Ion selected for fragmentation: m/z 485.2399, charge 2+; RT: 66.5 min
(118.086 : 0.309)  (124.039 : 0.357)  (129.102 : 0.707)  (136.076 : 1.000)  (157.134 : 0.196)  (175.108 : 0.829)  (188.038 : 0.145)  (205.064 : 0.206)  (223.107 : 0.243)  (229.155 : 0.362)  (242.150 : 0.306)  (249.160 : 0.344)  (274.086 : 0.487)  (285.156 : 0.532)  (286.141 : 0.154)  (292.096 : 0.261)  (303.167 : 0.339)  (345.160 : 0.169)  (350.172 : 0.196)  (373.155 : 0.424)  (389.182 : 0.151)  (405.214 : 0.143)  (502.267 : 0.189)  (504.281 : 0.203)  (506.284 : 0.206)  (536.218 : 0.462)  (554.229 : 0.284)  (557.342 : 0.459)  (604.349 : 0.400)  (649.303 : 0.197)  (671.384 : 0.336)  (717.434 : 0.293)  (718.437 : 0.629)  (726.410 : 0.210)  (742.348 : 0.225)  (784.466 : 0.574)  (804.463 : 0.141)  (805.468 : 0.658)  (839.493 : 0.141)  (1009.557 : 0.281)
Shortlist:
1) GM[Oxidation]SVYIQGV - 99%
Modifications: oxidation on M2
Intensity explained: 44%
Backbone bonds with an ion: 6 of 8
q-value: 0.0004
Protein: Galectin-4 (LGALS4, P56470)
Residues: 30-38
Neutral mass: 968.465 Da
Stretches of unproven order: G1-M2, V4-Y5
Marked peaks: 118.086 -> y1+, 136.076 -> imm(Y), 175.108 -> y2+, 205.064 -> b2+, 274.086 -> b3-H2O+, 285.156 -> y3-H2O+, 286.141 -> y3-NH3+, 292.096 -> b3+, 303.167 -> y3+, 350.172 -> int. SVY, 373.155 -> b4-H2O+, 405.214 -> int. YIQ, 504.281 -> int. VYIQ, 536.218 -> b5-H2O+, 554.229 -> b5+, 649.303 -> b6-H2O+

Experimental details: Organism: Homo sapiens. Sample details: material: primary tumor tissue (colon); clinical group: colorectal adenocarcinoma; extract: HLA class I peptides (W6/32 immunoprecipitation). Peptides analyzed as is, no protease digest. MS/MS acquired on Orbitrap Ascend.